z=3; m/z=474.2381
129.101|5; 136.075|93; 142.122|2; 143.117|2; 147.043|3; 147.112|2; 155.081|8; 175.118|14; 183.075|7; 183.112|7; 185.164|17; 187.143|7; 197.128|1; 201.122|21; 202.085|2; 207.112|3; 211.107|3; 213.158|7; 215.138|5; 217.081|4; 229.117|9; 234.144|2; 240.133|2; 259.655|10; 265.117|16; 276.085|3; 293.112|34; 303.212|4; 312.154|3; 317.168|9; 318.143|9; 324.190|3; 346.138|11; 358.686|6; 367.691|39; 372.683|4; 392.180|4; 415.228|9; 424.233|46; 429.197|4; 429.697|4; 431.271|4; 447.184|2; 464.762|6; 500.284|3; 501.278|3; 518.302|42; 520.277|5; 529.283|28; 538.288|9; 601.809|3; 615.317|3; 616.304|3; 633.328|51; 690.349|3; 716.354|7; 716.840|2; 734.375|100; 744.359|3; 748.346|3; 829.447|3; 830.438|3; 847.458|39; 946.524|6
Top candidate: [Glu->pyro-Glu]-EAYEVLTDSQKR
Match confidence: 75%
Lower-ranked matches: other, 25%
Peak identities:
  136.075 Y immonium
  155.081 a(2)
  175.118 y(1)
  183.075 b(2)
  185.164 int. VL-CO
  187.143 int. LT-CO
  197.128 int. LT-H2O
  201.122 int. EV-CO
  211.107 int. EV-H2O
  213.158 int. VL
  215.138 int. LT
  217.081 int. TD
  229.117 int. EV
  259.655 y(4)^2
  265.117 int. YE-CO
  293.112 int. YE
  303.212 y(2)
  317.168 y(5)^2
  318.143 a(3)
  346.138 b(3)
  358.686 y(6)-H2O^2
  367.691 y(6)^2
  392.180 int. YEV
  415.228 y(7)-H2O^2
  424.233 y(7)^2
  431.271 y(3)
  464.762 y(8)-H2O^2
  501.278 y(4)-NH3
  518.302 y(4)
  529.283 y(9)-H2O^2
  538.288 y(9)^2
  615.317 y(5)-H2O
  616.304 y(5)-NH3
  633.328 y(5)
  734.375 y(6)
  829.447 y(7)-H2O
  830.438 y(7)-NH3
  847.458 y(7)
  946.524 y(8)

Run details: The sample was digested using trypsin. Which instrument and fragmentation? Orbitrap Fusion Lumos and HCD.